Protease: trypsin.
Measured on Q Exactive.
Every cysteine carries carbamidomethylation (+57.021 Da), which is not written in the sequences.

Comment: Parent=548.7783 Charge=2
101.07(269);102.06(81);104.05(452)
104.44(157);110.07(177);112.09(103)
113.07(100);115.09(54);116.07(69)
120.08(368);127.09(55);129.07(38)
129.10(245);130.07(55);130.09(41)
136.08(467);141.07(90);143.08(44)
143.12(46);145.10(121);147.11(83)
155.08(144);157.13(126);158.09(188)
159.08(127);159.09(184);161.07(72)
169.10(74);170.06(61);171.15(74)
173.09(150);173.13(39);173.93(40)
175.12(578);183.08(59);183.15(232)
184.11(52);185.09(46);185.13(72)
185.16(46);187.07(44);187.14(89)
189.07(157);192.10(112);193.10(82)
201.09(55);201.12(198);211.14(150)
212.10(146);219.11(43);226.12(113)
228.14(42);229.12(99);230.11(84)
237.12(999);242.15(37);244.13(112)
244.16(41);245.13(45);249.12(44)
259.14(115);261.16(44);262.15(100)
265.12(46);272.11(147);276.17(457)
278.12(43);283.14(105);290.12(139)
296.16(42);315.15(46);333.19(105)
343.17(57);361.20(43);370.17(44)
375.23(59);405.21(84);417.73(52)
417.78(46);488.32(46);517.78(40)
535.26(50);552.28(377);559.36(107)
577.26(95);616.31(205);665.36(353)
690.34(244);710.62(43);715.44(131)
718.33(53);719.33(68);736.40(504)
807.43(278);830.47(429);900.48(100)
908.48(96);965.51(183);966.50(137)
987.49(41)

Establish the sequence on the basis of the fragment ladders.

Since the precursor at m/z 548.7783 has charge 2+, its neutral mass is 1095.542 Da.

y ladder, read from the C-terminal end, beginning with water plus a proton (19.018):
y1 175.12: +156.10 = R
y2 276.17: +101.05 = T
y3 405.21: +129.04 = E
y4 552.28: +147.07 = F
y5 665.36: +113.08 = L/I
y6 736.40: +71.04 = A
y7 807.43: +71.03 = A
y8 908.48: +101.05 = T
y9 965.51: +57.03 = G
End of the y ladder to MH+: 131.04 = M

b ions, from the N-terminus, starting at a proton (1.007):
b2 189.07: +188.06 = a gap that may be G + M, or S + T (this step gives no order)
b3 290.12: +101.05 = T

Match = MGTAAIFETR, mass (calc.) = 1095.538 Da. The steps do not tell L from I, so the letters chosen there are not shown by the ladders.

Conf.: 99%
Peak identities: 175.12 y1 +R | 276.17 y2 +T | 405.21 y3 +E | 552.28 y4 +F | 665.36 y5 +I | 333.19 y5++ | 736.40 y6 +A | 807.43 y7 +A | 908.48 y8 +T | 965.51 y9 +G | 189.07 b2 +MG | 290.12 b3 +T | 158.09 y1-NH3 | 259.14 y2-NH3 | 272.11 b3-H2O | 161.07 a2 | 212.10 int(GTA-H2O) | 226.12 int(TAA-H2O) | 230.11 int(GTA) | 244.13 int(TAA) | 102.06 immonium E | 104.05 immonium M | 112.09 immonium R-NH3 | 120.08 immonium F